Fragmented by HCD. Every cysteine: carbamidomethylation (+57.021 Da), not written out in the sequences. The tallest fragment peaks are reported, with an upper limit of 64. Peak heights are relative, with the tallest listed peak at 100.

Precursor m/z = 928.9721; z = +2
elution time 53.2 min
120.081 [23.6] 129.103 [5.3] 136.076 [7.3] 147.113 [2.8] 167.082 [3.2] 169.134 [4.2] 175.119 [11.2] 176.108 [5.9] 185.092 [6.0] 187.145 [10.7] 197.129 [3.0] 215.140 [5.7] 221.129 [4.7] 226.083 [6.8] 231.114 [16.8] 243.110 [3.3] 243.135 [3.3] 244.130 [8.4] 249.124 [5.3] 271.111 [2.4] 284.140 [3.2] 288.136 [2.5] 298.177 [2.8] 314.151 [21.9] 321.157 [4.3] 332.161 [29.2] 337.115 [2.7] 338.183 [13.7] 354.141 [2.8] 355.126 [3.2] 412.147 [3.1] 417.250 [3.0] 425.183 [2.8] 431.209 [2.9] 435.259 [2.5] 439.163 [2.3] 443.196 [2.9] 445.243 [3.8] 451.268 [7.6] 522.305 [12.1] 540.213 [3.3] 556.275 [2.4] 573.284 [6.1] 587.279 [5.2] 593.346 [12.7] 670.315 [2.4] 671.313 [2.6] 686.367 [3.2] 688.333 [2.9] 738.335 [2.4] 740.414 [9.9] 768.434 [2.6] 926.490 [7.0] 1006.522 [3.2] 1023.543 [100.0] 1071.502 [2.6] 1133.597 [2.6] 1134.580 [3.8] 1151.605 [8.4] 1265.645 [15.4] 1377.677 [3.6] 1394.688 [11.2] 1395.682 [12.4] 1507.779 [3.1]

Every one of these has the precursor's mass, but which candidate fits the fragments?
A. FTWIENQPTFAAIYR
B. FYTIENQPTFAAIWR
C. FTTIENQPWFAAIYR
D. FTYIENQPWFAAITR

Answer: C

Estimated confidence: very high
Fragment ions: 120.081 -> immonium F, 136.076 -> immonium Y, 175.119 -> y1, 187.145 -> int. TI-CO, 197.129 -> int. TI-H2O, 215.140 -> int. TI, 221.129 -> a2, 231.114 -> b2-H2O, 243.110 -> int. NQ, 243.135 -> int. IE, 249.124 -> b2, 284.140 -> int. PW, 321.157 -> y2-NH3, 332.161 -> b3-H2O, 338.183 -> y2, 431.209 -> int. PWF, 445.243 -> b4-H2O, 451.268 -> y3, 522.305 -> y4, 573.284 -> int. PWFAA, 593.346 -> y5, 686.367 -> int. PWFAAI, 688.333 -> b6-H2O, 740.414 -> y6, 926.490 -> y7, 1006.522 -> y8-NH3, 1023.543 -> y8, 1134.580 -> y9-NH3, 1151.605 -> y9, 1265.645 -> y10, 1394.688 -> y11, 1395.682 -> y11 M+1, 1507.779 -> y12